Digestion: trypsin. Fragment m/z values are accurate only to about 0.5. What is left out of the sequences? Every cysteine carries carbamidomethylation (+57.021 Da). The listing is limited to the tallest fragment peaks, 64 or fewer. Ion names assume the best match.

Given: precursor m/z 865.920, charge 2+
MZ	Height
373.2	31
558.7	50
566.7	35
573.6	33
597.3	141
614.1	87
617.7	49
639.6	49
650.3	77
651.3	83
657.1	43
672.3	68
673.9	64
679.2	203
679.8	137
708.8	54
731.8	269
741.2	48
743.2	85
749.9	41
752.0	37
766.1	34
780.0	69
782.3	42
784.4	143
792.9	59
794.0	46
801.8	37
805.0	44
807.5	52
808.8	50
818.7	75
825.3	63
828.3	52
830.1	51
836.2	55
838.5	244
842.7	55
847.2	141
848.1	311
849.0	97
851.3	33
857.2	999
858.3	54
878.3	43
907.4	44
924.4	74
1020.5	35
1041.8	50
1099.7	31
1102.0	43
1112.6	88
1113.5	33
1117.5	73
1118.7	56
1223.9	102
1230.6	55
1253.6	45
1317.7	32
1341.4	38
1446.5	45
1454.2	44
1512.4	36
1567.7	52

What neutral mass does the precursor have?
The value is 1729.825 Da, the product of (m/z − 1.00728) and 2.

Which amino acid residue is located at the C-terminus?
Lysine (K).

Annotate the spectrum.
| m/z | ion |
|---|---|
| 807.5 | y9+ |
| 878.3 | y10+ +A |
| 1020.5 | y12+ +AA |
| 1117.5 | y13+ +P |
| 1317.7 | y15+ +AE |
| 1446.5 | y16+ +E |
| 801.8 | y17++ +R |
| 614.1 | b5+ |
| 782.3 | b7+ +PA |
| 924.4 | b9+ +AA |
| 1112.6 | b11+ +ST |
| 373.2 | y4-NH3+ |
| 597.3 | b5-NH3+ |
| 836.2 | b8-NH3+ |
| 907.4 | b9-NH3+ |
| 1253.6 | b13-NH3+ |
| 1567.7 | b17-NH3+ |
| 825.3 | a8+ |
| 857.2 | parent-H2O++ |
| 1113.5 | b11+ isotope |
| 1118.7 | y13+ isotope |

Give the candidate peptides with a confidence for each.
QREAEPAAASTSAAAGDK
Chance of being right: 99%

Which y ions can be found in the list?
y9, y10, y12, y13, y15, y16 and y17.

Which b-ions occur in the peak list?
b5, b7, b9 and b11.

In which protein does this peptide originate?
Uncharacterized protein (CHLRE_16g650700v5, A0A2K3CST5), residues 219 to 236.